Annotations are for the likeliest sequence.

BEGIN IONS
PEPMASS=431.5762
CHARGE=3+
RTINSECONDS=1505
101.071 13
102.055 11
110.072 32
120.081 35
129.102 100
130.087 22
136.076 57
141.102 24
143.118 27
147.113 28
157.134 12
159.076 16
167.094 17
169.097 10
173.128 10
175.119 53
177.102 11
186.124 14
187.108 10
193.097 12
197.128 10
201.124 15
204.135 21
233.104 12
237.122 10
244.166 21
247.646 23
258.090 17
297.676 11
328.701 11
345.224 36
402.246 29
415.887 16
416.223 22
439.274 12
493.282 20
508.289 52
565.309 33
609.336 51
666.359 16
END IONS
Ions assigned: 175.119 -> y1 +R | 345.224 -> y3 +GL | 508.289 -> y4 +Y | 609.336 -> y5 +T | 186.124 -> b1 +[Carbamidomethyl]-K | 136.076 -> imm(Y)
ID: [Carbamidomethyl]-KKPC[Carbamidomethyl]ITYGLR (less likely) / K[Carbamidomethyl]KPC[Carbamidomethyl]ITYGLR (less likely) / KK[Carbamidomethyl]PC[Carbamidomethyl]ITYGLR (less likely)
Neutral mass: 1291.707 Da

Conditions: Source organism: Equus caballus. Recorded for this sample: material: embryo (conceptus). Protein cleavage by trypsin. Instrument = Q Exactive HF; fragmentation = HCD.